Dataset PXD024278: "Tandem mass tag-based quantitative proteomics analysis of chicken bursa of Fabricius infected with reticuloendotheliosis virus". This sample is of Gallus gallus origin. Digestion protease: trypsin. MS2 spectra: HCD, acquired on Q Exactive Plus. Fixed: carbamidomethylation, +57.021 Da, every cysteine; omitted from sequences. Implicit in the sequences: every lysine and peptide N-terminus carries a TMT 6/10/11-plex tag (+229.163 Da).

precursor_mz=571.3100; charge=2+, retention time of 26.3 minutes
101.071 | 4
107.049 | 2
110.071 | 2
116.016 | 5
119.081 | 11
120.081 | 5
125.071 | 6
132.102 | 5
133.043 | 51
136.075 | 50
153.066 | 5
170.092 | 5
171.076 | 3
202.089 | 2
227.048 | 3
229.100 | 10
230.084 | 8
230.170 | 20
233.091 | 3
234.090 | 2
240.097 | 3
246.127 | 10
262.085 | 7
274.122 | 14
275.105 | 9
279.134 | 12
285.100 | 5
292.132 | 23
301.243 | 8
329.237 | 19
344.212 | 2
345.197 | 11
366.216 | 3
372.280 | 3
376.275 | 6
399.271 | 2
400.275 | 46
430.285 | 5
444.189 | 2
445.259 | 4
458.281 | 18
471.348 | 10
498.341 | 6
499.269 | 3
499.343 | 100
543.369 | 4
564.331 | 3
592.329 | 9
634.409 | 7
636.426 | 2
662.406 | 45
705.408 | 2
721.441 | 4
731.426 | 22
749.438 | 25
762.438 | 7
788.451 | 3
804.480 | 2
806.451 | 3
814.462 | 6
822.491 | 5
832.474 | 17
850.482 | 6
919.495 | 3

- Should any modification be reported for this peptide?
  No, nothing to report.

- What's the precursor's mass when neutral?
  1140.605 Da, the result of (m/z minus 1.00728) times 2.

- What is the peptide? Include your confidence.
  VAVYSTCL
ID confidence: 0.99

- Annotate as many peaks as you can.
  b3 = 499.343 | immonium C(cam) = 133.043 | immonium Y = 136.075 | b2 = 400.275 | b4 = 662.406 | b5 = 749.438 | y2 = 292.132 | b5-H2O = 731.426 | cleaved tag = 230.170 | b1 = 329.237 | b6-H2O = 832.474 | y2-H2O = 274.122 | a3 = 471.348 | a1 = 301.243 | int. TC = 262.085 | a4 = 634.409 | b6 = 850.482 | a6 = 822.491 | y1 = 132.102 | a5 = 721.441 | a2 = 372.280 | int. TC-CO = 234.090

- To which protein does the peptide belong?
  Laminin subunit beta-1 (LAMB1, A0A8V0Y380), residues 1778 to 1785.

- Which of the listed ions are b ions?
  b1, b2, b3, b4, b5 and b6.